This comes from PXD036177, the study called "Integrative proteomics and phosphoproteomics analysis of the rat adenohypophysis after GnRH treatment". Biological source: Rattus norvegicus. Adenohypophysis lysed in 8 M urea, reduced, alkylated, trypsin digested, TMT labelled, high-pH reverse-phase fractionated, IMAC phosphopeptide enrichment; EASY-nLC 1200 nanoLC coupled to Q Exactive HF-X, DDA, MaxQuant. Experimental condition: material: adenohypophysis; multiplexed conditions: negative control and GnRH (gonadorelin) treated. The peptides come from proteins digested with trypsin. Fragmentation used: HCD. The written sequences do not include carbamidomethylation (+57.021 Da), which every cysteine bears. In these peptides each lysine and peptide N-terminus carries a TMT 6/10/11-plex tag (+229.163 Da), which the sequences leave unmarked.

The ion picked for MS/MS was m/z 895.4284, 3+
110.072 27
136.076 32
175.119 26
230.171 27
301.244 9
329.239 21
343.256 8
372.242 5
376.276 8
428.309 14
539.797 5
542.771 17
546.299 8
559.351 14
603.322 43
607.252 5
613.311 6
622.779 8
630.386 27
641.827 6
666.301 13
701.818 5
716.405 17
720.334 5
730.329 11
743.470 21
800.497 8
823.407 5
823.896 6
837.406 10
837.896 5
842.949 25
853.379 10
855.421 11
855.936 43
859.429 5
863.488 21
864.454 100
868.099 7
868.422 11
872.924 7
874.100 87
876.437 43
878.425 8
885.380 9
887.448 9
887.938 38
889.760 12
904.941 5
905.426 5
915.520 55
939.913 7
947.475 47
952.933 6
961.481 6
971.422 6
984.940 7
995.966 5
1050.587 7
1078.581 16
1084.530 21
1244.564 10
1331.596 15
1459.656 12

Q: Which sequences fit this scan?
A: VVMALGDYM[+15.9949]GASCHACIGGTNVR (99%)

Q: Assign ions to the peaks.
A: y1 (175.119) | y5 (546.299) | y6 (603.322) | y7 (716.405) | y8 (876.437) | y9 (947.475) | y10 (1084.530) | y10++ (542.771) | y11 (1244.564) | y12 (1331.596) | y12++ (666.301) | y13++ (701.818) | y14 (1459.656) | y14++ (730.329) | y16++ (885.380) | b1 (329.239) | b2 (428.309) | b3 (559.351) | b4 (630.386) | b5 (743.470) | b6 (800.497) | b7 (915.520) | b8 (1078.581) | b16++ (984.940) | y16-CH4SO++ (853.379) | a1 (301.244) | a8 (1050.587) | precursor-CH4SO+++ (874.100) | precursor-NH3+++ (889.760) | imm. H (110.072) | imm. Y (136.076) | tag ion (230.171)

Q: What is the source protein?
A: RNA helicase (Eif4a1, F7F7A6), residues 124 to 146.

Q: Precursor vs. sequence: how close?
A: The m/z should be 895.4253 in theory, so the error is +3.4 ppm.